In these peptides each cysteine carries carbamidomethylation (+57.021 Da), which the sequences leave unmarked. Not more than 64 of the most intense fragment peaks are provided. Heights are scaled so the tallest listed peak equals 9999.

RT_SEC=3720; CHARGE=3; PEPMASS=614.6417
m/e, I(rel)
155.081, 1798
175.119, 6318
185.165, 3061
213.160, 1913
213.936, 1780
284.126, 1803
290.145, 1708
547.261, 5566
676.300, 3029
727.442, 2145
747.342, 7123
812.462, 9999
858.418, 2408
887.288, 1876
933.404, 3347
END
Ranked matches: {"LVDRTGLGPGEAEAWDR": 0.99}
Modified residues: none
Elemental formula: C79H124N24O27
Precursor mass error: -1.9 ppm
Intensity explained: 85%
Peak annotations: 175.119 [y(1)], 290.145 [y(2)], 547.261 [y(4)], 676.300 [y(5)], 747.342 [y(6)], 933.404 [y(8)], 213.160 [b(2)], 812.462 [b(8)], 185.165 [a(2)], 155.081 [int. GP], 284.126 [int. PGE]

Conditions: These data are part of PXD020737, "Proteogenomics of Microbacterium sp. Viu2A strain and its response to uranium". Species of origin: Microbacterium sp. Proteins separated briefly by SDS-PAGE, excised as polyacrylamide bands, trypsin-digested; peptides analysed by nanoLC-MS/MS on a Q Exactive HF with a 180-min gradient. Conditions of this sample: strain: Viu2A. The enzyme used for digestion was trypsin. The mass spectrometer used for acquisition was Q Exactive HF.